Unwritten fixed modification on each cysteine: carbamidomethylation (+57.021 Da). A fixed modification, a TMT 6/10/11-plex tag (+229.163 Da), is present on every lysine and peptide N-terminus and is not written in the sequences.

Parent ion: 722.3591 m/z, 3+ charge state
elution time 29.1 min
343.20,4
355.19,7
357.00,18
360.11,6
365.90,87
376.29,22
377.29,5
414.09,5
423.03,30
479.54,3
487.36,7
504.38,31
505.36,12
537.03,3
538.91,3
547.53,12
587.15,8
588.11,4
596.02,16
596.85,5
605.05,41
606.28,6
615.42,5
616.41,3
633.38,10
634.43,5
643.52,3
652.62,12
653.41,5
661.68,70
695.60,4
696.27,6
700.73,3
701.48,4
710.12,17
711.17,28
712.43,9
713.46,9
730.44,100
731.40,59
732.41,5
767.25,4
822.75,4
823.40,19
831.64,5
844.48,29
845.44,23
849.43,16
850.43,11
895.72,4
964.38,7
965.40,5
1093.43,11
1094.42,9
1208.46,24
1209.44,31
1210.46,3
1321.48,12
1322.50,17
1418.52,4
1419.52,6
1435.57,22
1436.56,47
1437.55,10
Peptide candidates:
  TSSTNEDEDLNPEQK | 99%
PTMs: only the fixed ones; Chemical formula: C83[13C]8H147N21[15N]2O37; Intensity explained: 64%; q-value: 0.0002; Organism: Homo sapiens
Interpreted peaks: y4++ = 365.90 | y1 = 376.29 | y1 iso1 = 377.29 | y5++ = 423.03 | y2 = 504.38 | y7++ = 537.03 | b8++ = 547.53 | b9-H2O++ = 596.02 | b9++ = 605.05 | y3-H2O = 615.42 | y3 = 633.38 | y3 iso1 = 634.43 | b10++ = 661.68 | y4-H2O = 712.43 | y4 = 730.44 | y4 iso1 = 731.40 | y5 = 844.48 | b6 = 849.43 | b6 iso1 = 850.43 | b7 = 964.38 | b7 iso1 = 965.40 | b8 = 1093.43 | b8 iso1 = 1094.42 | b9 = 1208.46 | b10 = 1321.48 | b11 = 1435.57

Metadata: This sample is of Homo sapiens origin. Protein digestion was performed with trypsin. Note that the data were acquired on Orbitrap Fusion Lumos with CID fragmentation. MS2 resolution: low (0.5 m/z tolerance).